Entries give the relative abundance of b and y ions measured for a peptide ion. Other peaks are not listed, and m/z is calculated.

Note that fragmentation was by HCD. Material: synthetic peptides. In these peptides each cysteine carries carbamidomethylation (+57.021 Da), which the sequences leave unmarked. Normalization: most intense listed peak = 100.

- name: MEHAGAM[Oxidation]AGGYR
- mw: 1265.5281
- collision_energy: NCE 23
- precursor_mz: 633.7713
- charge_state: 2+
MZ:175.119 abundance:3 ion:y1+; MZ:261.090 abundance:3 ion:b2+; MZ:398.149 abundance:25 ion:b3+; MZ:452.225 abundance:3 ion:y4+
MZ:469.186 abundance:22 ion:b4+; MZ:503.730 abundance:100 ion:y10++; MZ:523.262 abundance:4 ion:y5+; MZ:526.208 abundance:4 ion:b5+
MZ:568.251 abundance:11 ion:y11++; MZ:597.245 abundance:5 ion:b6+; MZ:670.298 abundance:5 ion:y6+; MZ:741.335 abundance:4 ion:y7+
MZ:798.356 abundance:34 ion:y8+; MZ:815.317 abundance:2 ion:b8+; MZ:869.393 abundance:26 ion:y9+; MZ:1006.452 abundance:5 ion:y10+
MZ:1092.424 abundance:2 ion:b11+

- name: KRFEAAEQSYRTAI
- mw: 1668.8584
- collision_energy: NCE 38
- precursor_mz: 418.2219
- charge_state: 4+
MZ:132.102 abundance:100 ion:y1+; MZ:203.139 abundance:10 ion:y2+; MZ:278.149 abundance:5 ion:b7+++; MZ:281.161 abundance:20 ion:b4++
MZ:285.203 abundance:15 ion:b2+; MZ:304.187 abundance:4 ion:y3+; MZ:316.679 abundance:52 ion:b5++; MZ:352.198 abundance:50 ion:b6++
MZ:404.200 abundance:7 ion:b10+++; MZ:416.719 abundance:29 ion:b7++; MZ:432.272 abundance:7 ion:b3+; MZ:456.234 abundance:5 ion:b11+++
MZ:460.288 abundance:73 ion:y4+; MZ:480.749 abundance:6 ion:b8++; MZ:484.246 abundance:4 ion:y8++; MZ:561.314 abundance:61 ion:b4+
MZ:623.351 abundance:64 ion:y5+; MZ:632.352 abundance:95 ion:b5+; MZ:683.847 abundance:9 ion:b11++; MZ:703.389 abundance:69 ion:b6+
MZ:710.383 abundance:59 ion:y6+; MZ:832.431 abundance:26 ion:b7+

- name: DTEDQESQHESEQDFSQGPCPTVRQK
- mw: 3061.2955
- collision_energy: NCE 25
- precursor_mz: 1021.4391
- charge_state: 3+
MZ:147.113 abundance:4 ion:y1+; MZ:217.082 abundance:22 ion:b2+; MZ:275.171 abundance:7 ion:y2+; MZ:346.124 abundance:10 ion:b3+
MZ:364.724 abundance:5 ion:y6++; MZ:431.272 abundance:26 ion:y3+; MZ:461.151 abundance:21 ion:b4+; MZ:493.266 abundance:39 ion:y8++
MZ:521.777 abundance:100 ion:y9++; MZ:530.341 abundance:7 ion:y4+; MZ:585.806 abundance:23 ion:y10++; MZ:589.210 abundance:27 ion:b5+
MZ:629.322 abundance:46 ion:y11++; MZ:702.856 abundance:94 ion:y12++; MZ:718.253 abundance:34 ion:b6+; MZ:728.441 abundance:68 ion:y6+
MZ:760.370 abundance:21 ion:y13++; MZ:805.285 abundance:10 ion:b7+; MZ:824.399 abundance:22 ion:y14++; MZ:829.806 abundance:26 ion:b14++
MZ:888.472 abundance:9 ion:y7+; MZ:888.920 abundance:12 ion:y15++; MZ:932.436 abundance:35 ion:y16++; MZ:946.856 abundance:8 ion:b16++
MZ:985.525 abundance:55 ion:y8+; MZ:996.958 abundance:37 ion:y17++; MZ:1039.396 abundance:23 ion:b18++; MZ:1042.546 abundance:76 ion:y9+
MZ:1065.487 abundance:65 ion:y18++; MZ:1070.402 abundance:24 ion:b9+; MZ:1129.516 abundance:12 ion:y19++; MZ:1170.605 abundance:16 ion:y10+
MZ:1173.032 abundance:76 ion:y20++; MZ:1199.445 abundance:20 ion:b10+; MZ:1237.554 abundance:36 ion:y21++; MZ:1257.637 abundance:15 ion:y11+
MZ:1286.477 abundance:10 ion:b11+; MZ:1301.583 abundance:16 ion:y22++; MZ:1359.096 abundance:23 ion:y23++; MZ:1404.705 abundance:9 ion:y12+
MZ:1415.519 abundance:15 ion:b12+; MZ:1543.578 abundance:13 ion:b13+; MZ:1658.605 abundance:17 ion:b14+

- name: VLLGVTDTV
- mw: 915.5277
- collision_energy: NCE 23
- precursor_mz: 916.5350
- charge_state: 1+
MZ:213.160 abundance:8 ion:b2+; MZ:219.134 abundance:4 ion:y2+; MZ:326.244 abundance:7 ion:b3+; MZ:334.161 abundance:3 ion:y3+
MZ:383.265 abundance:41 ion:b4+; MZ:435.209 abundance:14 ion:y4+; MZ:482.334 abundance:100 ion:b5+; MZ:534.277 abundance:11 ion:y5+
MZ:583.381 abundance:34 ion:b6+; MZ:591.298 abundance:39 ion:y6+; MZ:698.408 abundance:66 ion:b7+; MZ:704.383 abundance:70 ion:y7+
MZ:799.456 abundance:84 ion:b8+; MZ:817.467 abundance:7 ion:y8+

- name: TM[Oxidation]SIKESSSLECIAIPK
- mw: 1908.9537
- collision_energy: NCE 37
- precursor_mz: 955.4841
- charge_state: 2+
MZ:147.113 abundance:21 ion:y1+; MZ:244.166 abundance:100 ion:y2+; MZ:249.090 abundance:27 ion:b2+; MZ:336.122 abundance:19 ion:b3+
MZ:449.206 abundance:8 ion:b4+; MZ:605.287 abundance:14 ion:b11++; MZ:706.344 abundance:7 ion:b6+; MZ:967.440 abundance:6 ion:b9+
MZ:1080.524 abundance:7 ion:b10+; MZ:1209.567 abundance:15 ion:b11+; MZ:1369.597 abundance:4 ion:b12+

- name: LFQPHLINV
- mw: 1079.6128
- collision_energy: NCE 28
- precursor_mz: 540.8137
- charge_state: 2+
MZ:118.086 abundance:13 ion:y1+; MZ:232.129 abundance:45 ion:y2+; MZ:261.160 abundance:52 ion:b2+; MZ:312.169 abundance:1 ion:b5++
MZ:345.213 abundance:4 ion:y3+; MZ:368.711 abundance:4 ion:b6++; MZ:389.218 abundance:18 ion:b3+; MZ:410.737 abundance:2 ion:y7++
MZ:425.253 abundance:2 ion:b7++; MZ:458.297 abundance:2 ion:y4+; MZ:482.274 abundance:9 ion:b8++; MZ:484.272 abundance:6 ion:y8++
MZ:486.271 abundance:1 ion:b4+; MZ:595.356 abundance:34 ion:y5+; MZ:623.330 abundance:15 ion:b5+; MZ:692.409 abundance:100 ion:y6+
MZ:736.414 abundance:35 ion:b6+; MZ:820.468 abundance:44 ion:y7+; MZ:849.498 abundance:32 ion:b7+; MZ:963.541 abundance:18 ion:b8+
MZ:967.536 abundance:24 ion:y8+

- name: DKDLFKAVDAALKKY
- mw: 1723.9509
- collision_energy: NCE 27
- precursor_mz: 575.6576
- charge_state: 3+
MZ:182.081 abundance:24 ion:y1+; MZ:244.129 abundance:20 ion:b2+; MZ:310.176 abundance:30 ion:y2+; MZ:311.700 abundance:2 ion:y5++
MZ:347.218 abundance:23 ion:y6++; MZ:359.156 abundance:17 ion:b3+; MZ:374.205 abundance:1 ion:b6++; MZ:404.732 abundance:7 ion:y7++
MZ:409.724 abundance:10 ion:b7++; MZ:438.271 abundance:11 ion:y3+; MZ:454.266 abundance:6 ion:y8++; MZ:459.258 abundance:15 ion:b8++
MZ:472.240 abundance:11 ion:b4+; MZ:489.785 abundance:13 ion:y9++; MZ:516.772 abundance:23 ion:b9++; MZ:551.355 abundance:11 ion:y4+
MZ:552.290 abundance:7 ion:b10++; MZ:553.832 abundance:12 ion:y10++; MZ:587.809 abundance:7 ion:b11++; MZ:619.309 abundance:12 ion:b5+
MZ:622.392 abundance:13 ion:y5+; MZ:627.366 abundance:29 ion:y11++; MZ:644.351 abundance:6 ion:b12++; MZ:683.908 abundance:23 ion:y12++
MZ:693.429 abundance:16 ion:y6+; MZ:708.398 abundance:9 ion:b13++; MZ:741.422 abundance:100 ion:y13++; MZ:747.404 abundance:7 ion:b6+
MZ:772.446 abundance:15 ion:b14++; MZ:808.456 abundance:26 ion:y7+; MZ:818.441 abundance:6 ion:b7+; MZ:907.525 abundance:6 ion:y8+
MZ:917.509 abundance:4 ion:b8+; MZ:978.562 abundance:6 ion:y9+; MZ:1032.536 abundance:5 ion:b9+; MZ:1103.573 abundance:1 ion:b10+
MZ:1106.657 abundance:1 ion:y10+; MZ:1174.610 abundance:3 ion:b11+; MZ:1287.694 abundance:5 ion:b12+

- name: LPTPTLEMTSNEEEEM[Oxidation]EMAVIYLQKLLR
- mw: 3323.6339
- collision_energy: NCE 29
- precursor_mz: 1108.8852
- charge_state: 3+
MZ:175.119 abundance:37 ion:y1+; MZ:211.144 abundance:36 ion:b2+; MZ:288.203 abundance:22 ion:y2+; MZ:312.192 abundance:49 ion:b3+
MZ:401.287 abundance:15 ion:y3+; MZ:523.840 abundance:17 ion:y8++; MZ:529.382 abundance:22 ion:y4+; MZ:623.376 abundance:29 ion:b6+
MZ:657.441 abundance:31 ion:y5+; MZ:770.525 abundance:37 ion:y6+; MZ:883.459 abundance:19 ion:b8+; MZ:933.588 abundance:100 ion:y7+
MZ:941.494 abundance:12 ion:y15++; MZ:984.507 abundance:44 ion:b9+; MZ:1046.672 abundance:94 ion:y8+; MZ:1071.539 abundance:39 ion:b10+
MZ:1145.740 abundance:67 ion:y9+; MZ:1216.778 abundance:57 ion:y10+; MZ:1221.598 abundance:16 ion:y20++; MZ:1314.625 abundance:15 ion:b12+
MZ:1347.818 abundance:30 ion:y11+; MZ:1443.667 abundance:18 ion:b13+

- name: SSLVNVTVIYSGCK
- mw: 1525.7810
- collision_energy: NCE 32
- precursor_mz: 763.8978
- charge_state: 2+
MZ:147.113 abundance:10 ion:y1+; MZ:288.155 abundance:40 ion:b3+; MZ:307.143 abundance:9 ion:y2+; MZ:364.165 abundance:17 ion:y3+
MZ:387.224 abundance:8 ion:b4+; MZ:451.197 abundance:33 ion:y4+; MZ:501.267 abundance:8 ion:b5+; MZ:600.335 abundance:8 ion:b6+
MZ:614.260 abundance:52 ion:y5+; MZ:701.383 abundance:6 ion:b7+; MZ:727.344 abundance:46 ion:y6+; MZ:826.413 abundance:24 ion:y7+
MZ:927.460 abundance:100 ion:y8+; MZ:1026.529 abundance:37 ion:y9+; MZ:1140.572 abundance:67 ion:y10+; MZ:1239.640 abundance:17 ion:y11+

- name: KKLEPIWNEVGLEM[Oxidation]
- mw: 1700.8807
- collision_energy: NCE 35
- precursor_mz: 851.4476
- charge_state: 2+
MZ:166.053 abundance:100 ion:y1+; MZ:257.197 abundance:10 ion:b2+; MZ:295.096 abundance:30 ion:y2+; MZ:370.281 abundance:7 ion:b3+
MZ:408.180 abundance:8 ion:y3+; MZ:465.201 abundance:10 ion:y4+; MZ:499.324 abundance:20 ion:b4+; MZ:505.295 abundance:2 ion:b8++
MZ:564.270 abundance:6 ion:y5+; MZ:569.816 abundance:6 ion:b9++; MZ:647.861 abundance:2 ion:b11++; MZ:704.403 abundance:3 ion:b12++
MZ:709.461 abundance:13 ion:b6+; MZ:768.925 abundance:1 ion:b13++; MZ:807.355 abundance:1 ion:y7+; MZ:895.540 abundance:8 ion:b7+
MZ:1009.583 abundance:6 ion:b8+; MZ:1138.625 abundance:11 ion:b9+; MZ:1203.571 abundance:1 ion:y10+; MZ:1237.694 abundance:10 ion:b10+
MZ:1294.715 abundance:10 ion:b11+; MZ:1407.799 abundance:5 ion:b12+

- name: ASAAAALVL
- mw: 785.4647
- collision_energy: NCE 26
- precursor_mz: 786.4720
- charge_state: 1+
MZ:230.114 abundance:2 ion:b3+; MZ:231.170 abundance:4 ion:y2+; MZ:301.151 abundance:9 ion:b4+; MZ:344.254 abundance:1 ion:y3+
MZ:372.188 abundance:25 ion:b5+; MZ:415.292 abundance:2 ion:y4+; MZ:443.225 abundance:67 ion:b6+; MZ:486.329 abundance:1 ion:y5+
MZ:556.309 abundance:100 ion:b7+; MZ:557.366 abundance:1 ion:y6+; MZ:655.377 abundance:50 ion:b8+

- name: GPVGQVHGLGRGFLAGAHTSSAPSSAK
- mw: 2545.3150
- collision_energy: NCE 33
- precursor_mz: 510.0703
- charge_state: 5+
MZ:147.113 abundance:50 ion:y1+; MZ:155.081 abundance:100 ion:b2+; MZ:218.150 abundance:11 ion:y2+; MZ:245.137 abundance:5 ion:y5++
MZ:254.150 abundance:11 ion:b3+; MZ:305.182 abundance:7 ion:y3+; MZ:311.171 abundance:3 ion:b4+; MZ:338.182 abundance:4 ion:b7++
MZ:392.214 abundance:6 ion:y4+; MZ:439.230 abundance:4 ion:b5+; MZ:482.937 abundance:4 ion:b15+++; MZ:486.741 abundance:12 ion:y10++
MZ:489.267 abundance:48 ion:y5+; MZ:538.298 abundance:10 ion:b6+; MZ:560.304 abundance:14 ion:y6+; MZ:567.960 abundance:4 ion:y18+++
MZ:571.310 abundance:3 ion:b18+++; MZ:586.289 abundance:12 ion:y13++; MZ:605.655 abundance:10 ion:y19+++; MZ:624.662 abundance:26 ion:y20+++
MZ:642.831 abundance:4 ion:y14++; MZ:647.336 abundance:32 ion:y7+; MZ:670.349 abundance:34 ion:y21+++; MZ:703.371 abundance:18 ion:y22+++
MZ:716.365 abundance:8 ion:y15++; MZ:723.902 abundance:4 ion:b15++; MZ:734.368 abundance:41 ion:y8+; MZ:752.413 abundance:7 ion:b16++
MZ:765.065 abundance:10 ion:y24+++; MZ:835.416 abundance:25 ion:y9+; MZ:936.490 abundance:5 ion:y20++